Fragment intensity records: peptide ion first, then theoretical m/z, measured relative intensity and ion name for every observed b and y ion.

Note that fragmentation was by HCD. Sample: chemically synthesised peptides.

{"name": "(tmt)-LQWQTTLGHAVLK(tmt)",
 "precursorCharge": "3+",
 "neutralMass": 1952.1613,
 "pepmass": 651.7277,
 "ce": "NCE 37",
 "mz_values": [343.254,376.276,398.766,427.276,471.313,483.819,489.360,588.428,647.859,657.392,659.465,683.377,732.912,741.935,785.451,789.454,796.524,853.546,886.498,966.630,987.546,1067.677,1100.630,1157.652,1168.725],
 "intensity_values": [16,73,21,6,39,3,81,85,28,26,100,21,11,3,26,3,14,29,23,5,28,2,18,64,4],
 "annotation": ["b1","y1","y5²⁺","y6²⁺","b2","y7²⁺","y2","y3","b9²⁺","b3","y4","b10²⁺","b11²⁺","y11²⁺","b4","b12²⁺","y5","y6","b5","y7","b6","y8","b7","b8","y9"]}

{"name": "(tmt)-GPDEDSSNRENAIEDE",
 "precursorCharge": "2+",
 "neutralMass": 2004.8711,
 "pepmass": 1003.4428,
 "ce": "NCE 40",
 "mz_values": [148.060,263.087,287.192,384.244,392.130,499.271,505.214,594.278,628.314,658.799,689.789,690.294,715.821,743.341,751.339,807.881,830.373,872.403,917.405,929.916,975.438,1031.448,1089.481,1176.513,1263.545,1378.572,1507.614],
 "intensity_values": [8,10,54,3,2,100,1,9,20,6,1,2,12,63,11,5,13,10,9,20,5,10,4,4,24,3,4],
 "annotation": ["y1","y2","b1","b2","y3","b3","y4","b9²⁺","b4","b10²⁺","y12²⁺","y6","b11²⁺","b5","b12²⁺","b13²⁺","b6","b14²⁺","b7","b15²⁺","y8","b8","y9","y10","y11","y12","y13"]}

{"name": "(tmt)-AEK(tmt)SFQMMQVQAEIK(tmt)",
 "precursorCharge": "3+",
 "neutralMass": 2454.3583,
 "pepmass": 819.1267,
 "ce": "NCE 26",
 "mz_values": [376.276,489.360,511.308,575.337,618.402,640.857,689.440,706.378,770.407,817.498,819.941,883.970,916.567,919.489,984.010,1013.565,1040.552,1044.625,1175.666,1280.707,1306.706,1411.748],
 "intensity_values": [30,24,6,21,27,27,42,39,100,45,76,58,24,27,27,3,15,12,6,3,3,3],
 "annotation": ["y1","y2","b5²⁺","b6²⁺","y3","b7²⁺","y4","b8²⁺","b9²⁺","y5","b10²⁺","b11²⁺","y6","b12²⁺","b13²⁺","y13²⁺","b14²⁺","y7","y8","b7","y9","b8"]}

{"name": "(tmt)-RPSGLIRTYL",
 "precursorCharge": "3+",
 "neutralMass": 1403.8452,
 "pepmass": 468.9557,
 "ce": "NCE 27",
 "mz_values": [132.102,193.639,285.682,295.165,314.192,370.734,386.271,427.276,510.298,552.314,665.398,778.482,835.504],
 "intensity_values": [96,50,11,43,25,25,36,39,32,46,100,29,32],
 "annotation": ["y1","b1²⁺","b3²⁺","y2","b4²⁺","b5²⁺","b1","b6²⁺","y9²⁺","y4","y5","y6","y7"]}

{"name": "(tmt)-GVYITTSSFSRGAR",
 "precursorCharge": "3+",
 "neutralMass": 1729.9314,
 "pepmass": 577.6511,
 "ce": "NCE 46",
 "mz_values": [175.119,246.156,273.659,287.192,303.178,347.193,386.260,390.709,434.225,459.279,484.749,535.273,546.311,549.323,591.815,662.407,673.347,780.411,867.443,968.491,1069.538],
 "intensity_values": [35,3,2,33,17,2,100,2,3,2,2,3,1,97,2,18,2,1,2,1,2],
 "annotation": ["y1","y2","y5²⁺","b1","y3","y6²⁺","b2","y7²⁺","y8²⁺","y4","y9²⁺","y10²⁺","y5","b3","y11²⁺","b4","y12²⁺","y7","y8","y9","y10"]}

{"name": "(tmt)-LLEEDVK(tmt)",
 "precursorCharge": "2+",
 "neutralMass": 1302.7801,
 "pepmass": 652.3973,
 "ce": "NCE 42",
 "mz_values": [343.254,376.276,456.338,475.344,585.381,590.371,714.424,719.414,829.450,848.456,928.519,961.540],
 "intensity_values": [100,66,39,94,31,19,15,17,58,14,7,17],
 "annotation": ["b1","y1","b2","y2","b3","y3","b4","y4","b5","y5","b6","y6"]}

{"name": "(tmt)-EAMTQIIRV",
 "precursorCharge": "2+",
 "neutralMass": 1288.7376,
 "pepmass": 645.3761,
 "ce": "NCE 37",
 "mz_values": [118.086,274.187,359.213,387.271,430.250,500.355,561.290,586.837,628.414,662.338,729.462,790.397,860.502,903.481,931.539,1016.565],
 "intensity_values": [2,13,48,8,29,6,41,39,6,28,12,100,14,49,40,14],
 "annotation": ["y1","y2","b1","y3","b2","y4","b3","b8²⁺","y5","b4","y6","b5","y7","b6","y8","b7"]}

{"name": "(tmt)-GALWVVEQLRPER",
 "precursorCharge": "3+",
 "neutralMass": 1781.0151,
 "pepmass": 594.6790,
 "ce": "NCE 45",
 "mz_values": [175.119,279.161,287.192,304.162,335.703,358.229,399.733,401.214,464.254,471.313,513.788,557.315,563.322,656.362,657.392,670.399,712.904,756.461,798.458,855.529,927.501,984.572,1026.569,1125.637,1424.801],
 "intensity_values": [46,1,15,2,2,56,7,31,1,100,2,1,2,5,58,1,2,21,2,4,2,5,3,2,1],
 "annotation": ["y1","y4²⁺","b1","y2","y5²⁺","b2","y6²⁺","y3","y7²⁺","b3","y8²⁺","y4","y9²⁺","y10²⁺","b4","y5","y11²⁺","b5","y6","b6","y7","b7","y8","y9","y11"]}